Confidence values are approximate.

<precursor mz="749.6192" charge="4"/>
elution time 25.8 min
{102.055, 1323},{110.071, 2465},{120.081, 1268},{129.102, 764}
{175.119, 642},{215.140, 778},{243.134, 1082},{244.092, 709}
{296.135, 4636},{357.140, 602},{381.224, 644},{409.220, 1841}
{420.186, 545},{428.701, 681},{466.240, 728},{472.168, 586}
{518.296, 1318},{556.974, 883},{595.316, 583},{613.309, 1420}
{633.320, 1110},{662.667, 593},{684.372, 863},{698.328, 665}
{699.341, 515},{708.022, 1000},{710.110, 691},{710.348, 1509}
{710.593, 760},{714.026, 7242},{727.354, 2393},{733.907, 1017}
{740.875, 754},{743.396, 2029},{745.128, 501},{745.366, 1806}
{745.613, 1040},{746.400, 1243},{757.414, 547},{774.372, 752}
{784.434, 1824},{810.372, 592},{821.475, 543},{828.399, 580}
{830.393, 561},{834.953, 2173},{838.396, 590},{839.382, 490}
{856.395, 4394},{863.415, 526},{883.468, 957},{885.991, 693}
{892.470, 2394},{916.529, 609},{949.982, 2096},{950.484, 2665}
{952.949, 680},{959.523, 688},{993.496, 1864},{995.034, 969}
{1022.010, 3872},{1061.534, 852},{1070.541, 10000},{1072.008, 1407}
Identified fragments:
imm. E: 102.055
imm. H: 110.071
imm. F: 120.081
y1: 175.119
int LT: 215.140
int EL: 243.134
int NE: 244.092
b3: 296.135
int PGSD: 357.140
a4: 381.224
b4: 409.220
b8-NH3(2+): 420.186
b8(2+): 428.701
b5: 466.240
int PGSDD: 472.168
y4: 518.296
y14(3+): 556.974
y15(3+): 595.316
b6: 613.309
y5: 633.320
y17(3+): 662.667
y11(2+): 684.372
y19(3+): 714.026
b7: 727.354
y12(2+): 733.907
p-NH3(4+): 745.366
p-NH3(4+) M+1: 745.613
y6: 746.400
y13(2+): 784.434
a8: 828.399
y14(2+): 834.953
b8: 856.395
y7: 883.468
y15(2+): 892.470
y16(2+): 949.982
y16(2+) M+1: 950.484
y17(2+): 993.496
y18(2+): 1022.010
y19-H2O(2+): 1061.534
y19(2+): 1070.541
Suggested sequence: TGHIGFNEPGSDDTTVTRQVHLDELTR
Probability: 99%
Elemental formula: C126H199N39O46; Precursor error: +1.5 ppm; Organism: Akkermansia muciniphila; Neutral mass: 2994.448 Da

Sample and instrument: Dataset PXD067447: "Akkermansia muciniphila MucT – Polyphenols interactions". The sample was sourced from Akkermansia muciniphila ATCC BAA-835. Sample details: strain: MucT (ATCC BAA-835); material: cells; medium: basal medium; treatment: vehicle control; time: 21 h. Digest: trypsin. Spectra from Orbitrap Exploris 480, fragmentation method HCD.